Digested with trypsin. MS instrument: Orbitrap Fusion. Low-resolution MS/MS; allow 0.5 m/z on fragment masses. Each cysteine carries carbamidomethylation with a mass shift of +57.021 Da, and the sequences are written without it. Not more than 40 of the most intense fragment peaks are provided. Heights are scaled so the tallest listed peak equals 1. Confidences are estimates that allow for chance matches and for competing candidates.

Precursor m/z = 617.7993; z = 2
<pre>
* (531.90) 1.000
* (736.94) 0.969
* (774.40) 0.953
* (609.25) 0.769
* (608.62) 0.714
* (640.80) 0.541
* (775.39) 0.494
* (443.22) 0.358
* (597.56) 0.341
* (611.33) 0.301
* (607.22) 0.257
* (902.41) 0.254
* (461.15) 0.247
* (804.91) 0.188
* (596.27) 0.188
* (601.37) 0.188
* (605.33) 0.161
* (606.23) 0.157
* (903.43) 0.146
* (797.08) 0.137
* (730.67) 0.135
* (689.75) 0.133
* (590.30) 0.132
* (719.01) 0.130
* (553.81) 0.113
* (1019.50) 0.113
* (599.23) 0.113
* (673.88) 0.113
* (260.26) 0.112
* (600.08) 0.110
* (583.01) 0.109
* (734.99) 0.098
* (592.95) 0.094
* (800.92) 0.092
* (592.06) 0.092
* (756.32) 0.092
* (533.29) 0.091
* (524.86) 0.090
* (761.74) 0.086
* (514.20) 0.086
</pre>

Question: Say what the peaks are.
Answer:
m/z 260.26: y2
m/z 533.29: y4
m/z 590.30: y5
m/z 774.40: y7
m/z 902.41: y9
m/z 531.90: y10^2
m/z 461.15: b5
m/z 756.32: y7-H2O
m/z 443.22: b5-H2O
m/z 609.25: p-H2O^2
m/z 775.39: y7 13C
m/z 903.43: y9 13C

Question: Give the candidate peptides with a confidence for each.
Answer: TACGAPSGICLK
Match probability: 99%

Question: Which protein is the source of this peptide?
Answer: Integrin alpha-6 (ITGA6, A0A9L0SUH9), residues 526 to 537.

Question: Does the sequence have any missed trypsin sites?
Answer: Zero.

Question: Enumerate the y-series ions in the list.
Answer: y2, y4, y5, y7, y9 and y10.